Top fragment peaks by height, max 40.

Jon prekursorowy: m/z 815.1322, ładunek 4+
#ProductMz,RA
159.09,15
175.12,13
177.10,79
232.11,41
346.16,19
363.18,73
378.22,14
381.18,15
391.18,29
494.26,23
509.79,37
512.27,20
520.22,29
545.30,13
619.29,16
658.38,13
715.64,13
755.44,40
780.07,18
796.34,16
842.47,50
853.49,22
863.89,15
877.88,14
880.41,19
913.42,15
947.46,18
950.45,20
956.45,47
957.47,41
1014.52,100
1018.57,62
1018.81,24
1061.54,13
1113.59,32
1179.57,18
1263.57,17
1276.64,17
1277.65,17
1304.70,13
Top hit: (cam)-FWEVIC(cam)DEHGIDHTGQYVGDSPLQLER, probability 0.35
Fragment annotation:
| m/z | ion |
|---|---|
| 175.12 | y(1) |
| 545.30 | y(4) |
| 658.38 | y(5) |
| 755.44 | y(6) |
| 378.22 | y(6)(2+) |
| 842.47 | y(7) |
| 1014.52 | y(9) |
| 1113.59 | y(10) |
| 1276.64 | y(11) |
| 1263.57 | y(22)(2+) |
| 880.41 | y(23)(3+) |
| 913.42 | y(24)(3+) |
| 956.45 | y(25)(3+) |
| 391.18 | b(2) |
| 520.22 | b(3) |
| 619.29 | b(4) |
| 715.64 | b(17)(3+) |
| 177.10 | a(1) |
| 363.18 | a(2) |
| 159.09 | imm W |
| 1277.65 | y(11) iso1 |

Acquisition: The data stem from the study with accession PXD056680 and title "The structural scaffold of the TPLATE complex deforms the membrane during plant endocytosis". The origin of the sample is Arabidopsis thaliana. For digestion, trypsin was used.